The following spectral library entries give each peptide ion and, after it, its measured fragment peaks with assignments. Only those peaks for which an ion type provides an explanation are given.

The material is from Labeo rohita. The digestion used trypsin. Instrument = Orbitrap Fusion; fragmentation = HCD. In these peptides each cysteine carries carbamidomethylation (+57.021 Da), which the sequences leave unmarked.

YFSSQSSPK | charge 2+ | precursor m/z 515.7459
101.0698 0.038 (immonium Q)
120.0794 0.312 (immonium F)
129.1008 0.323 (y1-H2O)
130.0847 0.061 (y1-NH3)
136.0743 1.000 (immonium Y)
147.1113 0.066 (y1)
226.1528 0.050 (y2-H2O)
244.1635 0.281 (y2)
283.1416 0.648 (a2)
311.1359 0.104 (b2)
331.1942 0.094 (y3)
418.2247 0.045 (y4)
546.2838 0.059 (y5)
633.3164 0.129 (y6)
702.3314 0.045 (y7-H2O)
720.3464 0.879 (y7)
849.3944 0.062 (y8-H2O)
867.4134 0.225 (y8)
Est. probability: 0.99